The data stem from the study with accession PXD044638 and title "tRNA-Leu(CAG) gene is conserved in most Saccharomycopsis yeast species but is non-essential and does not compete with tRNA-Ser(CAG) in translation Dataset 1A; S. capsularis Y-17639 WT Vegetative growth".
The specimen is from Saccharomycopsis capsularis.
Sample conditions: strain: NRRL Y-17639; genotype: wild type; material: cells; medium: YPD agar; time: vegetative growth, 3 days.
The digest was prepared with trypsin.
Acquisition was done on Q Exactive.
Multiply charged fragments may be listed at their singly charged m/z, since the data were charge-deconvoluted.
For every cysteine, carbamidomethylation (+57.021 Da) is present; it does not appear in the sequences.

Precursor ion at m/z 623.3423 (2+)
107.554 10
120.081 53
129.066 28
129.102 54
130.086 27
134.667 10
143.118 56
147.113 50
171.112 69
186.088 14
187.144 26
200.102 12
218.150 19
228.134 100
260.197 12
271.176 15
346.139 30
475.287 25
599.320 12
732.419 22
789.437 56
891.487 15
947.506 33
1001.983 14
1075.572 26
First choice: VAGAGTGGTVSGIAK, 99%
Precursor mass error: -1.9 ppm
Bond coverage: 8 of 14
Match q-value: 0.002
Precursor neutral mass: 1244.670 Da
Termini: one end was not made by the enzyme
Order not shown by the fragments: V1-A2, G5-T6, G8-V10, S11-I13
Assigned peaks: 129.066 [AG internal] | 129.102 [y1-H2O] | 130.086 [y1-NH3] | 143.118 [a2] | 147.113 [y1] | 171.112 [b2] | 186.088 [GAG internal] | 200.102 [AGA internal] | 218.150 [y2] | 228.134 [b3] | 475.287 [y5] | 732.419 [y8] | 789.437 [y9] | 947.506 [y11] | 1075.572 [y13]